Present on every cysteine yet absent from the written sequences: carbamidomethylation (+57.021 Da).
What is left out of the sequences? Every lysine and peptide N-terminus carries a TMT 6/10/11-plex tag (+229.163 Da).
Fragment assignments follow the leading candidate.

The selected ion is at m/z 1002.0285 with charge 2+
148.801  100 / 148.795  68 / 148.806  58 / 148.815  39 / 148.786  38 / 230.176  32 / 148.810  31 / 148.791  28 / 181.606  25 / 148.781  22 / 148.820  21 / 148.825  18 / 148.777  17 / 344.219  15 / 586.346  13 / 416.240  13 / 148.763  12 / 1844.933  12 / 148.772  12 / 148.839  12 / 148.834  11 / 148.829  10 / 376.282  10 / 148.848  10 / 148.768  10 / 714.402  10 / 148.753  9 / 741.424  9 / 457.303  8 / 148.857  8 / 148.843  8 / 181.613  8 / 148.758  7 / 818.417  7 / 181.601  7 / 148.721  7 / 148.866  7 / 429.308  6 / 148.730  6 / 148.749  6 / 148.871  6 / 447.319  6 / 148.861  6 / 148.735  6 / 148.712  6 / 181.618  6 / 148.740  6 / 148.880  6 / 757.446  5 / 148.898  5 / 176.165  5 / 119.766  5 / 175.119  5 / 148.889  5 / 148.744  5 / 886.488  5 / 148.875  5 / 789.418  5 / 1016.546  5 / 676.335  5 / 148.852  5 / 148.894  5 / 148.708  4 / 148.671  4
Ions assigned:
* 376.282 = y1
* 447.319 = y2
* 741.424 = y4
* 344.219 = b1
* 457.303 = b2
* 586.346 = b3
* 714.402 = b4
* 886.488 = b6
* 1016.546 = b7-NH3
* 429.308 = a2
Candidates:
1) NIEQATFNDYMAK: 90%
Calculated monoisotopic mass: 2002.0236 Da
Precursor mass error: +9.4 ppm
Matched intensity: 10%
Bonds covered: 8 of 12
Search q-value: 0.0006
Organism: Escherichia coli
Observed mass: 2002.042 Da
Cleavage: one end was not made by the enzyme
Stretches of unproven order: A5-T6, F7-D9, Y10-M11

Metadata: The analysed material came from Escherichia coli. Recorded for this sample: strain: DH5-alpha; material: cell lysate digest; medium: LB broth. Digest: trypsin. Setup: Orbitrap Fusion, HCD.